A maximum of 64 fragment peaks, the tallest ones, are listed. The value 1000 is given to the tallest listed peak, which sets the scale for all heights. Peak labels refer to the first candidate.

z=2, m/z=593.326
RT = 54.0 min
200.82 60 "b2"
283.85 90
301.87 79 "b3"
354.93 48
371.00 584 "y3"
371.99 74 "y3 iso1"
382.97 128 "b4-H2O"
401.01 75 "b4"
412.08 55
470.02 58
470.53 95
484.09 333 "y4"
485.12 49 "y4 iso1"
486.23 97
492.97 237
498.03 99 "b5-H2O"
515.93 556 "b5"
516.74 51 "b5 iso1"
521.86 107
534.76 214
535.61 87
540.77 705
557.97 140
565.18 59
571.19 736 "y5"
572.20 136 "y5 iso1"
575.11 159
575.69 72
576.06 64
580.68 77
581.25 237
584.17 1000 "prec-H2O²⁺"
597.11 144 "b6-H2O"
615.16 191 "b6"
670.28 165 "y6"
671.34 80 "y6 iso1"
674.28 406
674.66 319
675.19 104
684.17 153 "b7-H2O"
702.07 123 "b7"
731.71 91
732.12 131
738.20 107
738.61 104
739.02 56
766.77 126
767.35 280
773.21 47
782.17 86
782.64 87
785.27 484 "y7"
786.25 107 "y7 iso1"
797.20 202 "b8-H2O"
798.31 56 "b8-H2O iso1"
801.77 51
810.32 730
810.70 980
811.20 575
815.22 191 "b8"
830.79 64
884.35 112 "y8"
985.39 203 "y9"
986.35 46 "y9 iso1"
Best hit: AETVDVSLPVR (confident)
PTMs: none; Cleavages seen: 7 of 10; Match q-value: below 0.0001; Neutral mass: 1184.637 Da; Stretches of unproven order: A1-E2, P9-R11

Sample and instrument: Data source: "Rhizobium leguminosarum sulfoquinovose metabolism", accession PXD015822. The sample is from Rhizobium cf. leguminosarum. Sample conditions: material: whole cell lysate; treatment: sulfoquinovose. The peptides come from proteins digested with trypsin. Measured on LTQ Orbitrap Elite (CID). MS2 resolution: low (0.5 m/z tolerance).